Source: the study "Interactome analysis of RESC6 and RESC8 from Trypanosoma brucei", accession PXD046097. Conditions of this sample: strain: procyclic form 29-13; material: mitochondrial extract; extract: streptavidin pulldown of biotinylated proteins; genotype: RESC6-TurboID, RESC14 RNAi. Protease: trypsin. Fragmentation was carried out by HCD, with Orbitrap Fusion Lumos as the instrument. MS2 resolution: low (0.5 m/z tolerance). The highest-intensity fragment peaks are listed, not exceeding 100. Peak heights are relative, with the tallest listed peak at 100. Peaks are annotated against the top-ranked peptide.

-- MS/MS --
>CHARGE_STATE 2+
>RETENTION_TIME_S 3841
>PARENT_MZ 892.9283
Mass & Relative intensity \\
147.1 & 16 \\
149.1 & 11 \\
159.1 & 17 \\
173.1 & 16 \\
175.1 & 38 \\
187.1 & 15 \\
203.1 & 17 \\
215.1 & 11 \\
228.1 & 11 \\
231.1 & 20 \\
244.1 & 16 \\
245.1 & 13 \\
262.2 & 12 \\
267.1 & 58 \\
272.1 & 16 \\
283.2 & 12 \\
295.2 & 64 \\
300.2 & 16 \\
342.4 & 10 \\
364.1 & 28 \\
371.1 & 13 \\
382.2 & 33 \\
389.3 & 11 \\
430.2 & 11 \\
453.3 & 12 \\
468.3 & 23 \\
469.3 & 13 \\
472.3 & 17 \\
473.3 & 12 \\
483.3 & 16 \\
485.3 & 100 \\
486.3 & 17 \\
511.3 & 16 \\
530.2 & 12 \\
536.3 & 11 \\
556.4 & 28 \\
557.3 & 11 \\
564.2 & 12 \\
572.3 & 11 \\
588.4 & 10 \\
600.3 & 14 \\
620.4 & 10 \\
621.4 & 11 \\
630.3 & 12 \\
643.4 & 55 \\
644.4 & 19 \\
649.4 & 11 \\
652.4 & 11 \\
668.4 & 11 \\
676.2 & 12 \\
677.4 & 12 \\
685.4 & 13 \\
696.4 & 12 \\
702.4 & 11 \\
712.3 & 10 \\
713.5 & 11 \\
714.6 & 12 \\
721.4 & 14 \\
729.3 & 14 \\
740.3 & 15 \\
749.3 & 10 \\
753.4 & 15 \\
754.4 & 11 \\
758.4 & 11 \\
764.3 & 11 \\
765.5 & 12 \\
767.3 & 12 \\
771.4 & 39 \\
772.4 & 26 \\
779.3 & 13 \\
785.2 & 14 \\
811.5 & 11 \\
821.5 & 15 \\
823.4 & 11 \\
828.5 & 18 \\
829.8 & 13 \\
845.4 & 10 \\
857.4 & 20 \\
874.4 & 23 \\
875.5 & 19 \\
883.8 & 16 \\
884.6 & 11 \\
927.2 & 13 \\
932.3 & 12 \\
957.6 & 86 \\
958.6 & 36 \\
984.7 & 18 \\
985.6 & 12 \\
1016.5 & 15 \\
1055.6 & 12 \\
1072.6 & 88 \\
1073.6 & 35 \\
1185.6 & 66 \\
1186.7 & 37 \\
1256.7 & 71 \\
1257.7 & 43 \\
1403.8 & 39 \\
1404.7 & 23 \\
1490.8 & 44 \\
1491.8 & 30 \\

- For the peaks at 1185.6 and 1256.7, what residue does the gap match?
  Gap: 71.1 | Match: alanine (A) | Residue mass: 71.0

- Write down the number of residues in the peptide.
  15 residues in total.

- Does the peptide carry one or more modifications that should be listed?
  Yes, the peptide has oxidation on M1.

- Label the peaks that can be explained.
  Imm-W 159.1, y1+ 175.1, a2+ 267.1, b2+ 295.2, b3-H2O+ 364.1, b3+ 382.2, y4-NH3+ 468.3, y4+ 485.3, y4+ iso1 486.3, b4-H2O+ 511.3, y5+ 556.4, y5+ iso1 557.3, a5+ 572.3, b5+ 600.3, y6+ 643.4, y6+ iso1 644.4, a6+ 685.4, y12++ 702.4, b6+ 713.5, y7+ 771.4, b7+ 828.5, precursor-H2O++ 883.8, y8+ 957.6, y8+ iso1 958.6, y9+ 1072.6, y9+ iso1 1073.6, y10+ 1185.6, y10+ iso1 1186.7, y11+ 1256.7, y11+ iso1 1257.7, y12+ 1403.8, y12+ iso1 1404.7, y13+ 1490.8, y13+ iso1 1491.8

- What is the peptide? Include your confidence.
  1. M[Oxidation]FSFALDWQSAPVNR [99%]

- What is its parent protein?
  LysM domain-containing protein (Tb05.45E22.300, Q57Z45), residues 463 to 477.

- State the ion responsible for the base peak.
  The ion y4+ gives the peak at m/z 485.3; it corresponds to the last 4 residues (PVNR), charge 1+.

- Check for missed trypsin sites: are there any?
  No missed sites.

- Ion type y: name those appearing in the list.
  y1, y4, y5, y6, y7, y8, y9, y10, y11, y12 and y13.